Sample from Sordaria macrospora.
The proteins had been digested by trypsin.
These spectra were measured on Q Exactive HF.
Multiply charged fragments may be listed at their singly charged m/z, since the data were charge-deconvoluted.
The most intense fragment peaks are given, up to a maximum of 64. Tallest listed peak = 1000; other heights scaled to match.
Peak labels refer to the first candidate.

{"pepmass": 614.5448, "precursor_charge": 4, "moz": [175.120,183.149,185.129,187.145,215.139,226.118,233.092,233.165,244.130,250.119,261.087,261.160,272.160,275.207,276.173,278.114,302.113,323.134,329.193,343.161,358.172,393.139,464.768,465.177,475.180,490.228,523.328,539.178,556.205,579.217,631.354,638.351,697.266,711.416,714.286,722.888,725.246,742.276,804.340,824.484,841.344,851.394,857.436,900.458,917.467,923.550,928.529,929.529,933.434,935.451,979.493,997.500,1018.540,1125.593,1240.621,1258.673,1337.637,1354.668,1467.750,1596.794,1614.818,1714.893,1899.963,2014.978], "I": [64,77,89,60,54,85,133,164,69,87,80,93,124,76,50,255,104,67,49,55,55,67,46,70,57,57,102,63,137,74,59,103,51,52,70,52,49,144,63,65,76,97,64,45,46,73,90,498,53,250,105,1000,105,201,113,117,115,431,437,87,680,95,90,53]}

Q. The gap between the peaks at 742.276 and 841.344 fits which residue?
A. The separation is 99.068, consistent with valine (V) at residue mass 99.068.

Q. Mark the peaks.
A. 233.165 (int. FL-CO) | 244.130 (int. DK) | 250.119 (a2) | 261.087 (b2-NH3) | 261.160 (int. FL) | 275.207 (y2) | 276.173 (int. FK) | 278.114 (b2) | 302.113 (int. DW) | 343.161 (int. LND) | 358.172 (int. NDK) | 393.139 (int. NYD) | 465.177 (int. YDW) | 475.180 (int. PFDD) | 490.228 (int. FLND) | 523.328 (y4) | 539.178 (b4-NH3) | 556.205 (b4) | 579.217 (int. NYDW) | 638.351 (y5) | 714.286 (a5) | 725.246 (b5-NH3) | 742.276 (b5) | 841.344 (b6) | 857.436 (y14^2) | 900.458 (y7) | 979.493 (y8-H2O) | 997.500 (y8) | 1125.593 (y9) | 1240.621 (y10) | 1337.637 (y11-NH3) | 1354.668 (y11) | 1467.750 (y12) | 1596.794 (y13-H2O) | 1614.818 (y13) | 1899.963 (y15) | 2014.978 (y16)

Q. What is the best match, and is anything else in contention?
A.
#1 YNYDWVFLNDKPFDDTFKK, probability 0.99

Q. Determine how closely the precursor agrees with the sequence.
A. The mass error is -1.3 ppm, as the calculated m/z is 614.5456.

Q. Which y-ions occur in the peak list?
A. y2, y4, y5, y7, y8, y9, y10, y11, y12, y13, y14, y15 and y16.

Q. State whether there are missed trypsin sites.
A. The sequence shows 1: after K18.

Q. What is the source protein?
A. Glycolipid 2-alpha-mannosyltransferase (SMACR_04663, A0A8S8ZQE2), residues 143 to 161.